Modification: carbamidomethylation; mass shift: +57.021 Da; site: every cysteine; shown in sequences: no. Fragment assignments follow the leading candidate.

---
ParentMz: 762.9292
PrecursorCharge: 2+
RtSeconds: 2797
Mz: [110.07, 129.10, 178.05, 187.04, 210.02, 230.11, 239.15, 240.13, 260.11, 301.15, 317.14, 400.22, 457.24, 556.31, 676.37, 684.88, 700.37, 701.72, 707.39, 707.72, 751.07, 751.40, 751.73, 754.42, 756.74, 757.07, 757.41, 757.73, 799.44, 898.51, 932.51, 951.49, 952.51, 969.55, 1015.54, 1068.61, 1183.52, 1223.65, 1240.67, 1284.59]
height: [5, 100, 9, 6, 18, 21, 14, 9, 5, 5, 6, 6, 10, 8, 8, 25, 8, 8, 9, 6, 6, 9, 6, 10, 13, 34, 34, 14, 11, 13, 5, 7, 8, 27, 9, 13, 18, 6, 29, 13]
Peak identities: 129.10 (a2), 230.11 (y2), 301.15 (internal KGD), 317.14 (y3), 400.22 (y7²⁺), 457.24 (b5), 556.31 (b6), 676.37 (y13-NH3²⁺), 684.88 (y13²⁺), 700.37 (y6), 754.42 (parent-NH3²⁺), 799.44 (y7), 898.51 (y8), 969.55 (y9), 1068.61 (y10), 1223.65 (y12-NH3), 1240.67 (y12)
Proposed sequence: GVKGDVAVVRINSPN [0.99]
Calculated monoisotopic mass: 1523.8420 Da
Explained intensity: 54%
Cleavages seen: 9 of 14
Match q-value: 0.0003

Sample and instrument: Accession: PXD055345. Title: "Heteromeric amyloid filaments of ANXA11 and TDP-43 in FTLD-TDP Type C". Taxonomy: Homo sapiens. Cleavage enzyme: chymotrypsin. Tandem mass spectra were obtained on Q Exactive Plus by means of HCD fragmentation.